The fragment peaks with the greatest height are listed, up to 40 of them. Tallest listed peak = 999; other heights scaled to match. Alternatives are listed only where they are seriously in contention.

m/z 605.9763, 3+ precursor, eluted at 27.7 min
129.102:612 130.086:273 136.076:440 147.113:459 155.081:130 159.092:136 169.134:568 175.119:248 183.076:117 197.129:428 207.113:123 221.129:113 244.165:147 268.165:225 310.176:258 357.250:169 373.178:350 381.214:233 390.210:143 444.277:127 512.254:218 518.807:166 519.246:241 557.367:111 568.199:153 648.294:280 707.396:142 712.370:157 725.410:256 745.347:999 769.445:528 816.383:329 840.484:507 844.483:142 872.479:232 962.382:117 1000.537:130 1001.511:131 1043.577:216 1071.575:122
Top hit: WVRPVSFQAPEESQR
Match confidence: 99%
Runners-up: nothing close
Modified residues: none; Monoisotopic mass: 1814.9064 Da; Error: +0.4 ppm; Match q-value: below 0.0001; Protein match: Oxysterol-binding protein (EmuJ_000894000, A0A068YGE5); Position in protein: 335-349; Measured neutral mass: 1814.907 Da; Order taken from the database: W1-S6, S13-Q14
Identified fragments:
129.102 612 none
130.086 273 none
136.076 440 none
147.113 459 none
155.081 130 none
159.092 136 W immonium
169.134 568 none
175.119 248 y1
183.076 117 none
197.129 428 none
207.113 123 none
221.129 113 none
244.165 147 none
268.165 225 none
310.176 258 none
357.250 169 none
373.178 350 y6^2
381.214 233 none
390.210 143 y3
444.277 127 none
512.254 218 none
518.807 166 none
519.246 241 none
557.367 111 none
568.199 153 none
648.294 280 y5
707.396 142 b6-H2O
712.370 157 none
725.410 256 b6
745.347 999 y6
769.445 528 none
816.383 329 y7
840.484 507 none
844.483 142 a7
872.479 232 b7
962.382 117 none
1000.537 130 b8
1001.511 131 none
1043.577 216 a9
1071.575 122 b9

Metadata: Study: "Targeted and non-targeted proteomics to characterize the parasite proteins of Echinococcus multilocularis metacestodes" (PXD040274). This sample is of Echinococcus multilocularis origin. Conditions of this sample: material: metacestode vesicle tissue; method: nanoLC C18, Q Exactive, data-dependent label-free. The digestion used trypsin. Ions fragmented via HCD.